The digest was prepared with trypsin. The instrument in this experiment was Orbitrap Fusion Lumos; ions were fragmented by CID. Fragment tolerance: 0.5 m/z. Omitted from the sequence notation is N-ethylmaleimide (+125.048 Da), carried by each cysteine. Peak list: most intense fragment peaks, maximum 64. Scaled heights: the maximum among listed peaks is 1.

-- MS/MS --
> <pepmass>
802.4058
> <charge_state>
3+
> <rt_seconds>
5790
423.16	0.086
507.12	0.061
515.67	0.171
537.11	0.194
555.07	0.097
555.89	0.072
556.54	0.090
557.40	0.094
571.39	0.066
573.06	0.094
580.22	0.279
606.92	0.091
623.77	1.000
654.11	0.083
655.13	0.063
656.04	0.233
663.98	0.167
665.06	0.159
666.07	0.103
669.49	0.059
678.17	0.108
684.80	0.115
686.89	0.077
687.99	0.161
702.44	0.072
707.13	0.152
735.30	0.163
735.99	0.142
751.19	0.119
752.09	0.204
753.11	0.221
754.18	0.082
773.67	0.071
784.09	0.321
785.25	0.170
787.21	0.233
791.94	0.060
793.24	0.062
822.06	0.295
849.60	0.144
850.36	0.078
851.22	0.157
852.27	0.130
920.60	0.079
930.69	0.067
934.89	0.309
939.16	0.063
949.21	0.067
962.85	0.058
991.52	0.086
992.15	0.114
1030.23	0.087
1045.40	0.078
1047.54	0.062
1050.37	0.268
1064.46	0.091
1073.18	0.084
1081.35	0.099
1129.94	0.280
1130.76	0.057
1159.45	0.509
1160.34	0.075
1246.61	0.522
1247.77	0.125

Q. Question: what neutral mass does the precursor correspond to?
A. Subtract 1.00728 from the m/z and multiply the result by 3: 2404.196 Da.

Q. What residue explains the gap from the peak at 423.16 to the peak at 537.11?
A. The peaks are 113.95 apart, matching asparagine (N) with residue mass 114.04.

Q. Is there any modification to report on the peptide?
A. No modifications to list.

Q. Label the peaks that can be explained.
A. y3 423.16; y4 537.11; y6 707.13; y9 1050.37; y11 1246.61; y11 2+ 623.77; y13 2+ 753.11; y19 2+ 1081.35; b6 656.04; b7 787.21; b9 1030.23; b9 2+ 515.67; b10 2+ 580.22; b12 2+ 678.17; b13 2+ 735.99; b15 2+ 849.60; b17 2+ 934.89; b18 2+ 992.15; b20 2+ 1129.94; b19-H2O 2+ 1064.46; y20 2+ or b10 1159.45; y11 isotope 1247.77

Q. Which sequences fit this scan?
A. SRAEIVMNEEPVDLDGLNYLK [0.99]

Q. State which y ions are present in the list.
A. y3, y4, y6, y9, y11, y13 and y19.

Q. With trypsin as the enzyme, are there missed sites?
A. The chain stayed uncut after R2, which makes 1.